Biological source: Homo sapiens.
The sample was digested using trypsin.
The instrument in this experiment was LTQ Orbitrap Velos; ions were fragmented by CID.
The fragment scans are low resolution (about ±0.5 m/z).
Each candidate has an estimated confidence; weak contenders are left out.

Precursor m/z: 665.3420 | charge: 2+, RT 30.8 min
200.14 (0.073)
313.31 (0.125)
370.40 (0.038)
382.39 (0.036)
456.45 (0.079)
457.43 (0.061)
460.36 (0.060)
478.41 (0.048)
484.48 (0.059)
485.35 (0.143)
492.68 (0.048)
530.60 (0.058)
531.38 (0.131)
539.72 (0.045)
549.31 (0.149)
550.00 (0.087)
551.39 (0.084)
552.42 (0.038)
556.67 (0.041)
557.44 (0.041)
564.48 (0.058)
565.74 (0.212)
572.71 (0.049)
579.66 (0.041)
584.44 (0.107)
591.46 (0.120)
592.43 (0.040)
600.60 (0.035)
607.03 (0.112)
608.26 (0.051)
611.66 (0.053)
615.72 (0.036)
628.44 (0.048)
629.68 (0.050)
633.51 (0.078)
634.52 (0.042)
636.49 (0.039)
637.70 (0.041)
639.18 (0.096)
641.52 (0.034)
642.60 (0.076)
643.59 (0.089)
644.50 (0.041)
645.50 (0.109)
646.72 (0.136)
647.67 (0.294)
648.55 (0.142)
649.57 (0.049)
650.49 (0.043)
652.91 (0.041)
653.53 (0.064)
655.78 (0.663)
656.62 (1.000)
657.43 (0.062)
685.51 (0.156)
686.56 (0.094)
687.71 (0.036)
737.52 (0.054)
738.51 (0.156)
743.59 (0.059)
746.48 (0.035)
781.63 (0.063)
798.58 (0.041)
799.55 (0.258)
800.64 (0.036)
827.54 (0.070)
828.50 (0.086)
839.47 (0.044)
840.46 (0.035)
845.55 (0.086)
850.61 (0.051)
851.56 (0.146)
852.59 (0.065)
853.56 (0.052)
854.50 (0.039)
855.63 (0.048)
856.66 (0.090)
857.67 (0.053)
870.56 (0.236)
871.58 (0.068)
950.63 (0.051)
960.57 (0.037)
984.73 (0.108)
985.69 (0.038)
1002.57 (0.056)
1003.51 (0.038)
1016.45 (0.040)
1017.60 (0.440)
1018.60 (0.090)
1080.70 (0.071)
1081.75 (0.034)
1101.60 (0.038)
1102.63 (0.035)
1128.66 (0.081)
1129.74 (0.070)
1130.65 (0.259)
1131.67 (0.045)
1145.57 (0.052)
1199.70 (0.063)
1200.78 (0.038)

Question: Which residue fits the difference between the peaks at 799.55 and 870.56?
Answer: They sit 71.01 apart, and that matches alanine (A) (residue mass 71.04).

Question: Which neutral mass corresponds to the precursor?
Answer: A neutral mass of 1328.669 Da follows from (m/z − 1.00728) × 2.

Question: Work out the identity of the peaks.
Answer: 370.40 [y3], 485.35 [y4], 584.44 [y5], 685.51 [y6], 799.55 [y7], 870.56 [y8], 1017.60 [y9], 1130.65 [y10], 200.14 [b2], 313.31 [b3], 460.36 [b4], 531.38 [b5], 645.50 [b6], 746.48 [b7], 845.55 [b8], 960.57 [b9], 628.44 [b6-NH3], 827.54 [b8-H2O], 828.50 [b8-NH3], 1128.66 [b11-NH3], 656.62 [prec-H2O++], 800.64 [y7 isotope], 871.58 [y8 isotope], 1018.60 [y9 isotope], 1129.74 [b11-NH3 isotope], 1131.67 [y10 isotope]

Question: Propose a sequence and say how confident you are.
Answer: AQIFANTVDNAR(+10) (high, 99%)

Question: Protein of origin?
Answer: Keratin, type I cytoskeletal 18 (KRT18, P05783), residues 138 to 149.

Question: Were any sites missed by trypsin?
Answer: No missed cleavages.

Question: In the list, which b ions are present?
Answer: b2, b3, b4, b5, b6, b7, b8 and b9.